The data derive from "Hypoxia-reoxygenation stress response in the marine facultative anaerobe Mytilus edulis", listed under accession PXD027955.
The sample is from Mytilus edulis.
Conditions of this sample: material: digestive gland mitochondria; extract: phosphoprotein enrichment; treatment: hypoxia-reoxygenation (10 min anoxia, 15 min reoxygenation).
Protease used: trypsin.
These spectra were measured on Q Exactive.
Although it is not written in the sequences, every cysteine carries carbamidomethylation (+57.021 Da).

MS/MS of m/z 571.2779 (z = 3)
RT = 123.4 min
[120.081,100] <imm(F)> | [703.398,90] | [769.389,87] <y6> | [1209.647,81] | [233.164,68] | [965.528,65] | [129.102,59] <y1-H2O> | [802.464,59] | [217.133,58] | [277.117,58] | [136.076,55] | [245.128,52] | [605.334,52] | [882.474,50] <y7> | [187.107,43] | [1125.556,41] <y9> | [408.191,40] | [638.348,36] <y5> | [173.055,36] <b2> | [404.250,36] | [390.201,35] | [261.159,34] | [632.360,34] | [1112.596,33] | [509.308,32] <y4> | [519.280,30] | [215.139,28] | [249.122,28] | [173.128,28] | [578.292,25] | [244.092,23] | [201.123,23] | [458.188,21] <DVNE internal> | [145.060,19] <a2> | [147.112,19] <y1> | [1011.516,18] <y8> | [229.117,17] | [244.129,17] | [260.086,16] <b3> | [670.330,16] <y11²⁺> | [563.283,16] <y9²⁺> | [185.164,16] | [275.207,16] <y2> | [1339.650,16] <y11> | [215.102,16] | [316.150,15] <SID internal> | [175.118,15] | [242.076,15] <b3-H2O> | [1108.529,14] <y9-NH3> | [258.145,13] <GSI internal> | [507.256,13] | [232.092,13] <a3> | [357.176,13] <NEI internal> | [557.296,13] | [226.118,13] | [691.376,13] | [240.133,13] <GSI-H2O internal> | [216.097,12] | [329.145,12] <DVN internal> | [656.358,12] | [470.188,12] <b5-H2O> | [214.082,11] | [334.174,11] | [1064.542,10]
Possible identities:
  DGSIDVNEIMESFKK | 0.99
Mods: none
Molecular formula: C73H118N18O27S
Theoretical neutral mass: 1710.8135 Da
Precursor mass error: -0.9 ppm
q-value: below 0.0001
Source protein: SLC25A23S (MEDL_18831, A0A8S3RCR9)
Position in protein: 98-112
Protein's organism: Mytilus edulis
Measured neutral mass: 1710.812 Da
Stretches of unproven order: D1-G2, D5-V6, S12-F13
Probably co-isolated: IFEIPFYVAIDKEK (3+, m/z 571.32): b2 (261.159), b3 (390.201), y3 (404.250), y4 (519.280), y5 (632.360), y6 (703.398), y7 (802.464), y8 (965.528), y9 (1112.596), y10 (1209.647)